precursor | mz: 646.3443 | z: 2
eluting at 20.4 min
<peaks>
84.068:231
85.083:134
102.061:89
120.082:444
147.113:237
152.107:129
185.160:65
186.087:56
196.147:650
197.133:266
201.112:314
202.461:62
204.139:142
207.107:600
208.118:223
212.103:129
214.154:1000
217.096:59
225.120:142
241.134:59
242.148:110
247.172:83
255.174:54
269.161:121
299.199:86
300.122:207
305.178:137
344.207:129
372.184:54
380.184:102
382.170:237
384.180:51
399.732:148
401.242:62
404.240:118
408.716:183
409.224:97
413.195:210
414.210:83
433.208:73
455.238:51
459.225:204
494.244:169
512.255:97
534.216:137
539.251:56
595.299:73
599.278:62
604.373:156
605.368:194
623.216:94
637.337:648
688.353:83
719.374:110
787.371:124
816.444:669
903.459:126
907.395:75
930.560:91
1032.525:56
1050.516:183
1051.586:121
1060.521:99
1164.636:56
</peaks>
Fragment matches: 120.082 (F immonium); 147.113 (y1); 204.139 (y2); 214.154 (a2); 225.120 (b2-NH3); 242.148 (b2); 305.178 (y3); 372.184 (b3-NH3); 399.732 (y8-H2O 2+); 401.242 (internal-SLVT); 404.240 (y4); 408.716 (y8 2+); 409.224 (y8 2+ 13C); 413.195 (internal-PDSL); 459.225 (b4-NH3); 604.373 (y6); 637.337 (p-H2O 2+); 688.353 (b6); 719.374 (y7); 816.444 (y8); 903.459 (y9); 1032.525 (y10-H2O); 1050.516 (y10)
Candidates, best first:
- QLFSPDSLVTGK 99%
PTMs: none
Elemental formula: C58H94N14O19
Calculated mass: 1290.6820 Da
Precursor mass error: -6.1 ppm
Intensity explained: 48%
Bonds covered: 9 of 11
Protein: Tubulin alpha chain (410614, A0A7M7R4V4)
Species: Apis mellifera
Neutral mass: 1290.674 Da

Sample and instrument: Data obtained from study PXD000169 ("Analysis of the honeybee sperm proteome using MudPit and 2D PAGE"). The material is from Apis mellifera. Sample details: material: sperm; time: adult male, 2-3 weeks after emergence; method: MudPIT, strong cation exchange then C18, Agilent QTOF. Enzyme used for proteolysis: trypsin.